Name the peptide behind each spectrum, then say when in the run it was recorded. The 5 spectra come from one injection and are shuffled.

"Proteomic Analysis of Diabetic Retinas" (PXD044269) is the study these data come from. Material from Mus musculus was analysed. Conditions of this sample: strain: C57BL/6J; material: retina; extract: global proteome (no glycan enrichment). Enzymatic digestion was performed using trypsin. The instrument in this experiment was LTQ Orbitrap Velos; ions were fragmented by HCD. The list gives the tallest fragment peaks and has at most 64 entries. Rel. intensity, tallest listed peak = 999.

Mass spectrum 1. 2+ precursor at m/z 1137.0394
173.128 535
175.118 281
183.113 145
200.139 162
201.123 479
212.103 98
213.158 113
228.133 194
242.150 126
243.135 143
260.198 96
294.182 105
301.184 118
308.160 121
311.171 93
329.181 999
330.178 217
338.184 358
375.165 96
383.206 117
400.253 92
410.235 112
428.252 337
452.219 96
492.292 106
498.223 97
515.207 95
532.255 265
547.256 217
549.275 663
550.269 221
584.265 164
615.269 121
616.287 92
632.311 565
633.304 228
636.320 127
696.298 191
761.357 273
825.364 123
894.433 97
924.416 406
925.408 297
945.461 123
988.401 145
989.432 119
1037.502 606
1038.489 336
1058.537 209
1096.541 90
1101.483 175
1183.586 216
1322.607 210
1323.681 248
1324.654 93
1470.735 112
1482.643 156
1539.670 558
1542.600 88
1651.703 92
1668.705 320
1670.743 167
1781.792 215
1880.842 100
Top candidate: SLQVLEGC(cam)WVLYEM(ox)PNYR
Confidence: 0.99
Peaks accounted for: 329.181: b3+; 549.275: y4+; 1037.502: y8-CH4SO+; 632.311: y5-CH4SO+; 173.128: a2+; 201.123: b2+; 924.416: y7-CH4SO+; 338.184: y2+; 428.252: b4+; 175.118: y1+; 761.357: y6-CH4SO+; 532.255: y4-NH3+; 1101.483: y8+; 183.113: b2-H2O+; 988.401: y7+; 825.364: y6+; 301.184: a3+; 410.235: b4-H2O+; 375.165: int PNY; 452.219: y3+; 311.171: b3-H2O+; 400.253: a4+
Retention time: 33.5 min

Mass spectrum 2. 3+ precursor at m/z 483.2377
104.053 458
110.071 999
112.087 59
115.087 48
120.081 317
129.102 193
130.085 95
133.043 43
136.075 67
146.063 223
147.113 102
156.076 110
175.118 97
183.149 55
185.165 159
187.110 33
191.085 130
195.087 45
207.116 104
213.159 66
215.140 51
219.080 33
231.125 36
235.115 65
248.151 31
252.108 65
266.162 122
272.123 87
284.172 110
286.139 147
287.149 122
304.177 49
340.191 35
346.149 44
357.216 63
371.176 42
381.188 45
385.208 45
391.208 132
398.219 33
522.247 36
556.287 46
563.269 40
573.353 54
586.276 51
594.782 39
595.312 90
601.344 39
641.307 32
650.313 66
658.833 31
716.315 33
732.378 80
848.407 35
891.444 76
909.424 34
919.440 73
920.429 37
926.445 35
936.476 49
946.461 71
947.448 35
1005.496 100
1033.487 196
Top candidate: MSFRPIC(cam)SANHK
Confidence: 0.99
Peaks accounted for: 110.071: immonium H; 104.053: immonium M; 120.081: immonium F; 129.102: y1-H2O+; 391.208: int SFR; 191.085: a2+; 266.162: y2-H2O+; 284.172: y2+; 147.113: y1+; 130.085: y1-NH3+; 732.378: b6+; 650.313: y11-NH3++; 252.108: int NH; 112.087: immonium R-NH3; 304.177: int FR; 556.287: y5+; 381.188: y3-NH3+; 133.043: immonium C(cam); 371.176: int PIC(cam); 522.247: b4+; 926.445: y8+; 909.424: y8-NH3+; 716.315: y6+; 219.080: b2+; 398.219: y3+; 658.833: y11++
Retention time: 25.4 min

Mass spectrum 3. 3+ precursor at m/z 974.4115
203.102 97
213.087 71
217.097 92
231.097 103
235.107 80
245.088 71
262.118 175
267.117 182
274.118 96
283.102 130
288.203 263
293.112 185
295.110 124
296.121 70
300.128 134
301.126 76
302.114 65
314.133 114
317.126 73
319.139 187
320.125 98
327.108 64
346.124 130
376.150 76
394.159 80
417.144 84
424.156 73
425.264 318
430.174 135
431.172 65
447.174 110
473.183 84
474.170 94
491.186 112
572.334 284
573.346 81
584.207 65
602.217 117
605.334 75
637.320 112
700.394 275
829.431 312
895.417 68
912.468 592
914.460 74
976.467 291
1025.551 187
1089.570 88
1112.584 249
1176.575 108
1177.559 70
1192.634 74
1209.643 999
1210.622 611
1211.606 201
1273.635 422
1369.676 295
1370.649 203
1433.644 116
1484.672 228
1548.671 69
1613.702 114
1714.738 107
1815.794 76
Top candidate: GDFNGQMYETTEDC(cam)PSIM(ox)EQFHLR
Confidence: 0.99
Peaks accounted for: 1209.643: y10-CH4SO+; 912.468: y7-CH4SO+; 1273.635: y10+; 425.264: y3+; 829.431: y6+; 976.467: y7+; 572.334: y4+; 700.394: y5+; 288.203: y2+; 1112.584: y9-CH4SO+; 319.139: int FNG; 1025.551: y8-CH4SO+; 300.128: int NGQ; 346.124: int TED; 602.217: b6-NH3+; 1433.644: y11+; 637.320: y10++; 491.186: b5+; 447.174: int TTED; 1176.575: y9+; 320.125: b3+; 474.170: b5-NH3+; 1089.570: y8+; 473.183: b5-H2O+; 417.144: b4-NH3+; 394.159: int YET; 376.150: int YET-H2O; 424.156: int MYE; 317.126: int GQM; 1548.671: y12+; 302.114: b3-H2O+; 431.172: int NGQM
Retention time: 29.3 min

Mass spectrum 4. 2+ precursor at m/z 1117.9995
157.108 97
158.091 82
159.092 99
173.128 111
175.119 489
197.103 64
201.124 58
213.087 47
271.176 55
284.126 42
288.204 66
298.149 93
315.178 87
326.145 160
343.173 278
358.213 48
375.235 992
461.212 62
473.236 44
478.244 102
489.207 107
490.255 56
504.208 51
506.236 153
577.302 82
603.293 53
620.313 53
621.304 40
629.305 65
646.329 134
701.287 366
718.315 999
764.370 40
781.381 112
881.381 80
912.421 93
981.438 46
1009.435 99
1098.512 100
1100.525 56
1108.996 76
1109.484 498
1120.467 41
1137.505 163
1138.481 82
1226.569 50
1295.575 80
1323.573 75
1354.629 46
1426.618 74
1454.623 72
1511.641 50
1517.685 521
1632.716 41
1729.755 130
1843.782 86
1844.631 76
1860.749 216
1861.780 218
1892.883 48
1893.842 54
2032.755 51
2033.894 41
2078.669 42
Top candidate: RGEYPDYQQWMGFSDSIR
Confidence: 0.99
Peaks accounted for: 718.315: b6+; 375.235: y3+; 1517.685: y12+; 1109.484: parent-NH3++; 175.119: y1+; 701.287: b6-NH3+; 343.173: b3+; 1860.749: b15+; 1137.505: b9+; 326.145: b3-NH3+; 506.236: b4+; 1729.755: y14+; 781.381: y7+; 173.128: int SI-CO; 489.207: b4-NH3+; 478.244: a4+; 1098.512: y9+; 159.092: immonium W; 1009.435: b8+; 157.108: y1-H2O+; 912.421: y8+; 315.178: a3+; 577.302: y5+; 158.091: y1-NH3+; 1295.575: a10+; 881.381: b7+; 1108.996: parent-H2O++; 1323.573: b10+; 1426.618: a11+; 1454.623: b11+; 288.204: y2+; 197.103: b2-NH3+; 201.124: int SI; 490.255: y4+; 271.176: y2-NH3+; 603.293: b5+; 504.208: int PDYQ; 1226.569: y10+; 1511.641: b12+; 358.213: y3-NH3+; 213.087: int PD; 981.438: a8+; 1354.629: y11+; 473.236: y4-NH3+; 1632.716: y13+; 1120.467: b9-NH3+; 764.370: y7-NH3+
Retention time: 31.5 min

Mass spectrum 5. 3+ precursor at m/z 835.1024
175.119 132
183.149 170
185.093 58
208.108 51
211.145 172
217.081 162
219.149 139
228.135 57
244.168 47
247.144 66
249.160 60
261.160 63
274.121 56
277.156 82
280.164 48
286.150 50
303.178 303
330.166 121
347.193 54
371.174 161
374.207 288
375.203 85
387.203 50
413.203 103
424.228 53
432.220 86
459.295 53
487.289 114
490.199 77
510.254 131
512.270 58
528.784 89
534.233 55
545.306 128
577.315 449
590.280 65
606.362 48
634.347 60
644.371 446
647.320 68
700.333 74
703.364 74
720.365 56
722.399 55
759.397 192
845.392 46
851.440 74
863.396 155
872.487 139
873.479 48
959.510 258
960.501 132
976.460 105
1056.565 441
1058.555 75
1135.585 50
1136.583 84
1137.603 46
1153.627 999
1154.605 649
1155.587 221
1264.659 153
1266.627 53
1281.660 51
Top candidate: TDLC(cam)PIYIFVQPPSLDVLEQR
Confidence: 0.99
Peaks accounted for: 1153.627: y10+; 577.315: y10++; 644.371: y5+; 1056.565: y9+; 303.178: y2+; 374.207: int PIY; 959.510: y8+; 759.397: y6+; 211.145: int PI; 183.149: int PI-CO; 217.081: b2+; 371.174: int LC(cam)P; 863.396: b7+; 1264.659: y11-NH3+; 872.487: y7+; 219.149: int FV-CO; 175.119: y1+; 510.254: int PPSLD; 545.306: y4+; 330.166: b3+; 487.289: int PIYI; 413.203: int PSLD; 528.784: y9++; 432.220: y3+; 375.203: int FVQ; 1136.583: y10-NH3+; 277.156: int IY; 490.199: b4+; 700.333: b6+; 247.144: int FV; 261.160: int IF; 249.160: int IY-CO; 512.270: int PSLDV; 185.093: int PS; 228.135: int VQ; 274.121: int LC(cam); 1281.660: y11+; 286.150: y2-NH3+; 1135.585: y19-NH3++; 845.392: b7-H2O+
Retention time: 37.4 min